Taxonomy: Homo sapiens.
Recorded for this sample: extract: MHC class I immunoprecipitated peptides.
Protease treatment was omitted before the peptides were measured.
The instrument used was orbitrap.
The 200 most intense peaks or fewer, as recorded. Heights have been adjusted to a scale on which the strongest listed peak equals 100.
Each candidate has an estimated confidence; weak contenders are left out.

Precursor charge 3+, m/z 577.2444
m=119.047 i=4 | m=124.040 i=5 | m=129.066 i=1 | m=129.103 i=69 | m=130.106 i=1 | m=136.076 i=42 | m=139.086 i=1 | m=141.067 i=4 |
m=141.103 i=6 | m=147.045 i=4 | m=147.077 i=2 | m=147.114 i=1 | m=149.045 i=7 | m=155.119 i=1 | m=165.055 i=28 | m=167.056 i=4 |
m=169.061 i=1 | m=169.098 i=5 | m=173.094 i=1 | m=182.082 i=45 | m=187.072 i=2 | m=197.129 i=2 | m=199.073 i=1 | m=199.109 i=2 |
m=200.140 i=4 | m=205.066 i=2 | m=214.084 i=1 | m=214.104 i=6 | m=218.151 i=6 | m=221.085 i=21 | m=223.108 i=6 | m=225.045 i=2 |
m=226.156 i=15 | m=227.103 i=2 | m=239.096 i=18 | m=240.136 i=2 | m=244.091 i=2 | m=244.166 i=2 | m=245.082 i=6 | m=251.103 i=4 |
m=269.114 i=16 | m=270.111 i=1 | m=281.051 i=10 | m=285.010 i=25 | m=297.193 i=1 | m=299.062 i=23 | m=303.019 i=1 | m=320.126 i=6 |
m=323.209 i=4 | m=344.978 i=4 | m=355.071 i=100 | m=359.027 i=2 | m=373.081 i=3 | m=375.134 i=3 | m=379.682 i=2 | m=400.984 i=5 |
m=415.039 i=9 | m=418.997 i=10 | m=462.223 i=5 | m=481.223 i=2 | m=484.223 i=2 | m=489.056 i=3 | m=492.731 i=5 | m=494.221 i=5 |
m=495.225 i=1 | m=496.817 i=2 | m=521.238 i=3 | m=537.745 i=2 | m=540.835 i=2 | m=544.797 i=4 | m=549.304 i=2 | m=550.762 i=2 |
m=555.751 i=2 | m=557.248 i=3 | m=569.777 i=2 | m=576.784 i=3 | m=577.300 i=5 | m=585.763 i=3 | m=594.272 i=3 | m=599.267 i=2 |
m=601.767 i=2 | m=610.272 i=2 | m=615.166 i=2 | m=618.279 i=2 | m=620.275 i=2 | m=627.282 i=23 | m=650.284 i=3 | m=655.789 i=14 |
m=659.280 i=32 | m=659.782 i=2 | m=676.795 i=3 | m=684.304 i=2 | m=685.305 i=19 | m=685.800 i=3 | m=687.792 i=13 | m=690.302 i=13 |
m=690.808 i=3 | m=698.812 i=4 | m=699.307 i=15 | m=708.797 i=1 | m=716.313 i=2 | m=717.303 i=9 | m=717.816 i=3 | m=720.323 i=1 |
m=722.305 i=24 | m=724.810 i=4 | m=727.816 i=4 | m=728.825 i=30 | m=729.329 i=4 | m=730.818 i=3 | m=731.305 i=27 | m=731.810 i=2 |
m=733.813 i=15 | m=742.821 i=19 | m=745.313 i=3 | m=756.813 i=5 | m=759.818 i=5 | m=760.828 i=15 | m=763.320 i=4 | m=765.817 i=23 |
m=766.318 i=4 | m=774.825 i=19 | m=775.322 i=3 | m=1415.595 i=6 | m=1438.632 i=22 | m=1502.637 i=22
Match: GM(ox)EPERRDSQDGSSY
Confidence in the match: confident
Chemical formula: C67H104N22O30S
Calculated monoisotopic mass: 1728.7009 Da
Precursor mass error: +6.0 ppm
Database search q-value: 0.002
Protein's organism: Homo sapiens
Neutral mass: 1728.711 Da
Residues the ladder does not order: G1-M2, R7-D8, S9-Q10
Fragment annotation:
136.076: imm(Y)
141.067: b2-CH4SO
182.082: y1
205.066: b2
251.103: y2-H2O
269.114: y2
270.111: b3-CH4SO
494.221: b8++
585.763: y10++
601.767: b10++
650.284: y11++
659.280: b11++
659.782: b11++ isotope
687.792: b12++
690.302: y12-NH3++
690.808: y12-NH3++ isotope
698.812: y12++
716.313: b6
722.305: b13-H2O++
731.305: b13++
731.810: b13++ isotope
765.817: b14-H2O++
766.318: b14-H2O++ isotope
774.825: b14++
775.322: b14++ isotope